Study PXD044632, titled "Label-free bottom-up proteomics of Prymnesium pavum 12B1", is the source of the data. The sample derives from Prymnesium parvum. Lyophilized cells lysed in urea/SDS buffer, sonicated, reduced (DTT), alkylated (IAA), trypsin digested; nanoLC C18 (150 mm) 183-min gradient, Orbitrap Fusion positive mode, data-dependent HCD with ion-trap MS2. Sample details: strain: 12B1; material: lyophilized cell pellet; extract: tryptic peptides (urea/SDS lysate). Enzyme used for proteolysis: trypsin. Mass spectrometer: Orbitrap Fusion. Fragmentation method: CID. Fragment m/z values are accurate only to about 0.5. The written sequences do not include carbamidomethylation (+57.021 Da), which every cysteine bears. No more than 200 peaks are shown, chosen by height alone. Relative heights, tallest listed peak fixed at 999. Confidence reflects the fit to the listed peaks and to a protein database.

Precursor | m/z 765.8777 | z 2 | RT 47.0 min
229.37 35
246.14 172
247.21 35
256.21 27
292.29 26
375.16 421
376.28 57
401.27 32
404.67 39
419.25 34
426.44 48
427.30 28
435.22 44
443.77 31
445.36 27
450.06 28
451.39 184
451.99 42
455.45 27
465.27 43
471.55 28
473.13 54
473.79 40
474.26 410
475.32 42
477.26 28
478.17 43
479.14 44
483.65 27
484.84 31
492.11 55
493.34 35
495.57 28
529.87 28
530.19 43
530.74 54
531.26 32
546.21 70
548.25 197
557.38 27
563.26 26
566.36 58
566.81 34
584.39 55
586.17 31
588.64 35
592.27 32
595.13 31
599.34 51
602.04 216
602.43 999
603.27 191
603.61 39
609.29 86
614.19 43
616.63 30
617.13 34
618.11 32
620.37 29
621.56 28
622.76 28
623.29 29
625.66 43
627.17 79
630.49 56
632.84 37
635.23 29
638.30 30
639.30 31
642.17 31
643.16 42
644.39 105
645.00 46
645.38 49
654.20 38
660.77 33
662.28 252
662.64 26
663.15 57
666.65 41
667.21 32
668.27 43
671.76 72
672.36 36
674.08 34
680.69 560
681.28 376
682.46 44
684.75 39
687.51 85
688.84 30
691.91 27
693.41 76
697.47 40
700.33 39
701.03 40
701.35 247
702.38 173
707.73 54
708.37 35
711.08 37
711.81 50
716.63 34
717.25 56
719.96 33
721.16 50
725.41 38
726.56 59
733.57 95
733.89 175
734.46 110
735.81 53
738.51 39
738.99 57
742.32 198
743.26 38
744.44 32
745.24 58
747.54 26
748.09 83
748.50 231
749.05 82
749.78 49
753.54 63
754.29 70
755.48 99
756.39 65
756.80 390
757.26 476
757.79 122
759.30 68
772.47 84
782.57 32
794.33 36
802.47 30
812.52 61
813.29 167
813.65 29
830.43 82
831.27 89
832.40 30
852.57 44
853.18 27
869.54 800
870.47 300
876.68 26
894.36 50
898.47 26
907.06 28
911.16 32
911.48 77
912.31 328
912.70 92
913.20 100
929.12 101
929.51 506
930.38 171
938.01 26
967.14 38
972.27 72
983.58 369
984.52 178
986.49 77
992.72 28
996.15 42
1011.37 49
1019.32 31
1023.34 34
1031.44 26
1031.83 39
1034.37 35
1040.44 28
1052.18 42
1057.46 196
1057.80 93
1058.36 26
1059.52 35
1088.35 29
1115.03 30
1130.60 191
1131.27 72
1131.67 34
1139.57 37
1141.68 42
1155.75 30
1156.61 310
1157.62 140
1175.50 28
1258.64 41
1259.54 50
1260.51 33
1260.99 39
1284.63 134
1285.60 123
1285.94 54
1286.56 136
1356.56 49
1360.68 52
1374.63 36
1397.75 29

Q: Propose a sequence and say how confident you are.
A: AVTEM(+15.99)NPAVQVEAR (99%)

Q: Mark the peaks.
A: 246.14 y2; 375.16 y3; 474.26 y4; 602.43 y5; 701.35 y6; 772.47 y7; 869.54 y8; 983.58 y9; 1130.60 y10; 1360.68 y12; 680.69 y12++; 401.27 b4; 548.25 b5; 662.28 b6; 759.30 b7; 830.43 b8; 929.51 b9; 1057.46 b10; 1156.61 b11; 1356.56 b13; 755.48 y7-NH3; 530.19 b5-H2O; 644.39 b6-H2O; 742.32 b7-NH3; 813.29 b8-NH3; 911.48 b9-H2O; 1040.44 b10-NH3; 1139.57 b11-NH3; 757.26 p-H2O++; 376.28 y3 isotope; 475.32 y4 isotope; 603.27 y5 isotope; 743.26 b7-NH3 isotope; 870.47 y8 isotope; 930.38 b9 isotope; 984.52 y9 isotope; 1157.62 b11 isotope